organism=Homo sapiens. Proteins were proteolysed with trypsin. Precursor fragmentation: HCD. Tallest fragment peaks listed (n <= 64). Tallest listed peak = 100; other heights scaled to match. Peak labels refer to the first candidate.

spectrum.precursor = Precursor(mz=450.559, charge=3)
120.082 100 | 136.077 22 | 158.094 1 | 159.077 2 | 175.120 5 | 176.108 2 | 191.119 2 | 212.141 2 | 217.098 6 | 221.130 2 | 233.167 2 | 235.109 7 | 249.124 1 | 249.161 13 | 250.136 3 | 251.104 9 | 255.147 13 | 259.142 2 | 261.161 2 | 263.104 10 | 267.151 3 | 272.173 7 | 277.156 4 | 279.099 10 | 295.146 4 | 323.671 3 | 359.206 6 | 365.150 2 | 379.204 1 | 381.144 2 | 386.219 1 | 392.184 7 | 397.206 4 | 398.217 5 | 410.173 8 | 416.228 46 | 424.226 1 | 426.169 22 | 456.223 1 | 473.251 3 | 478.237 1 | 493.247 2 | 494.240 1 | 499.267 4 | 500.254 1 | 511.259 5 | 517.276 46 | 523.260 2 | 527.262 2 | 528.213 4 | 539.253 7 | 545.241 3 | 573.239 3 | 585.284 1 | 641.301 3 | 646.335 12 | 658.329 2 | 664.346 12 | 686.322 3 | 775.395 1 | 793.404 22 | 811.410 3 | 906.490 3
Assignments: 175.120 y1 | 272.173 y2 | 359.206 y3 | 416.228 y4 | 517.276 y5 | 259.142 y5++ | 664.346 y6 | 811.410 y7 | 263.104 b2 | 426.169 b3 | 539.253 b4 | 686.322 b5 | 158.094 y1-NH3 | 255.147 y2-NH3 | 398.217 y4-H2O | 499.267 y5-H2O | 500.254 y5-NH3 | 250.136 y5-H2O++ | 646.335 y6-H2O | 323.671 y6-H2O++ | 793.404 y7-H2O | 397.206 y7-H2O++ | 906.490 y8-H2O | 235.109 a2 | 511.259 a4 | 658.329 a5 | 159.077 int TG | 221.130 int FT-CO | 233.167 int IF-CO | 249.124 int FT | 249.161 int YI-CO | 251.104 int DY-CO | 261.161 int IF | 267.151 int FF-CO | 277.156 int YI | 279.099 int DY | 295.146 int FF | 392.184 int DYI | 424.226 int YIF | 120.082 imm. F | 136.077 imm. Y
Leading candidate: FDYIFFTGSPR [99%]
Elemental formula: C66H88N14O17 | Calculated mass: 1348.6452 Da | Share of listed intensity explained: 89% | Neutral mass: 1348.655 Da | Residues whose order the peaks leave open: F1-D2